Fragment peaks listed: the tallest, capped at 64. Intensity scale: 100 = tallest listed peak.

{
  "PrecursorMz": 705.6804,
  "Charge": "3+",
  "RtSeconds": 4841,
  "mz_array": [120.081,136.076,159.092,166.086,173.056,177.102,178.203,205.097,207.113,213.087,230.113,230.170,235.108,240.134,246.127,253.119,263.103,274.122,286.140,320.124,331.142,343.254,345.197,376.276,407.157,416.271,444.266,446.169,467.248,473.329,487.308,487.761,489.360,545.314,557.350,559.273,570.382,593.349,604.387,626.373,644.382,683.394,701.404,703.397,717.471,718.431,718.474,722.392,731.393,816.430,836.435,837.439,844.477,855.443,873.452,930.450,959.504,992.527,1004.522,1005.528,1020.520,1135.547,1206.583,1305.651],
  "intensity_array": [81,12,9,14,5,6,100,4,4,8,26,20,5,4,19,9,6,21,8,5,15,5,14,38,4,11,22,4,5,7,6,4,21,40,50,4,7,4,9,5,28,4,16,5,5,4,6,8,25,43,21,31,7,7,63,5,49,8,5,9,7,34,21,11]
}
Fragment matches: 166.086 [y1 +F], 253.119 [y2 +S], 345.197 [b1 +(+229.16)-D], 444.266 [b2 +V], 557.350 [b3 +L], 644.382 [b4 +S], 701.404 [b5 +G], 816.430 [b6 +D], 873.452 [b7 +G], 1020.520 [b8 +F], 1135.547 [b9 +D], 1206.583 [b10 +A], 1305.651 [b11 +V], 235.108 [y2-H2O], 407.157 [y4-NH3], 626.373 [b4-H2O], 683.394 [b5-H2O], 855.443 [b7-H2O], 416.271 [a2], 992.527 [a8], 173.056 [internal-GD], 177.102 [internal-GF-CO], 205.097 [internal-GF], 246.127 [internal-IC(+57.02)-CO], 263.103 [internal-FD], 274.122 [internal-IC(+57.02)], 286.140 [internal-DAV], 320.124 [internal-DGF], 331.142 [internal-C(+57.02)LG], 120.081 [immonium F], 230.170 [cleaved tag]
Matches:
1. (+229.16)-DVLSGDGFDAVIC(+57.02)LGNSF - confident
Modifications: a TMT 6/10/11-plex tag on the N-terminus and carbamidomethylation on C13 | Elemental formula: C90[13C]4H144N21[15N]O31S | Monoisotopic mass: 2114.0193 Da | Mass error: +0.0 ppm | Explained intensity: 53% | Neutral mass: 2114.019 Da | Cleavage: one end was not made by the enzyme

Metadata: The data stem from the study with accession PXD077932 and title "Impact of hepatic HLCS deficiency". Organism of origin: Mus musculus. Sample conditions: run type: fraction series; material: liver; genotype: Hlcs floxed; time: 24 h fasted; tmt mix: eGFP-injected control and iCre-injected Hlcs liver knockout; fraction: 4. The proteins underwent trypsin digestion. Fragment spectra were generated by HCD and measured on Orbitrap Fusion Lumos.